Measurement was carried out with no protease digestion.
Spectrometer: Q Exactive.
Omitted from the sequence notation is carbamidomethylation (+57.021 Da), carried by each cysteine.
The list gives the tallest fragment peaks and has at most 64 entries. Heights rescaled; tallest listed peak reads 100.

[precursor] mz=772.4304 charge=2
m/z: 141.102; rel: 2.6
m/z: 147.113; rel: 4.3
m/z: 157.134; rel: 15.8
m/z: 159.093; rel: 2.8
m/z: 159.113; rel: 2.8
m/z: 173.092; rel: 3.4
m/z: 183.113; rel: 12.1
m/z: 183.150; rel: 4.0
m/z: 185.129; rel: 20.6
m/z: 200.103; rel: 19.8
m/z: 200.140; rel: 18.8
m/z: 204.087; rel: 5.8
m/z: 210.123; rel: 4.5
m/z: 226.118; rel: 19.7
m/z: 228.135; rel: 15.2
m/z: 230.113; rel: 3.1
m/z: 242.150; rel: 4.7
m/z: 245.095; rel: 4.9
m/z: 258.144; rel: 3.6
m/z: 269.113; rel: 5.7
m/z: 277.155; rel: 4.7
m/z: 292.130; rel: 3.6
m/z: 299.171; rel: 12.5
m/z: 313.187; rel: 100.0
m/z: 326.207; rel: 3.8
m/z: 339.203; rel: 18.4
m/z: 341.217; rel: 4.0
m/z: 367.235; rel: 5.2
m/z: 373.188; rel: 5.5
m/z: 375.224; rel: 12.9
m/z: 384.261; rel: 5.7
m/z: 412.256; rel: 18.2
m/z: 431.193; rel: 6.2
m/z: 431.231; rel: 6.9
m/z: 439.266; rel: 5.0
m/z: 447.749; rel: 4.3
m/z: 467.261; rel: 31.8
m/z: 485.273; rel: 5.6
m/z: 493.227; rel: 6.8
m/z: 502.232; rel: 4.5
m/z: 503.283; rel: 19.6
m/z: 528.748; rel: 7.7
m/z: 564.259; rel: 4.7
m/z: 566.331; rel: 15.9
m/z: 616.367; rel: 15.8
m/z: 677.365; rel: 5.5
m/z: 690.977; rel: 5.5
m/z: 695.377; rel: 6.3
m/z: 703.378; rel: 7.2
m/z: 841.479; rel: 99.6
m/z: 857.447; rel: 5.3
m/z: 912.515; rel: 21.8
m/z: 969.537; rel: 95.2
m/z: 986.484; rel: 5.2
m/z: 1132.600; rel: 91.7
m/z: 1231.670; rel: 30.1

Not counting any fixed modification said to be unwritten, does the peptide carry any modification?
No, none to report.

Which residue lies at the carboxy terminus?
Lysine, i.e. K.

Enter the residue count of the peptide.
Number of residues: 14.

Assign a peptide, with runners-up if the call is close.
LAQVYGAPQLQVEK (confidence 0.99)

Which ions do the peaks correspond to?
313.187 → b3
841.479 → y7
969.537 → y9
1132.600 → y10
467.261 → PQLQ internal
1231.670 → y11
912.515 → y8
185.129 → b2
200.103 → AQ internal
226.118 → PQ internal
503.283 → y4
200.140 → QV-CO internal
339.203 → PQL internal
412.256 → b4
566.331 → PQLQV internal
616.367 → y5
157.134 → a2
228.135 → QV internal
375.224 → y3
299.171 → AQV internal
703.378 → b7
695.377 → PQLQVE internal
384.261 → a4
485.273 → y9++
242.150 → QL internal
147.113 → y1
341.217 → LQV internal
258.144 → y2-H2O
292.130 → YGA internal

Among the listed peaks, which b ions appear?
b2, b3, b4 and b7.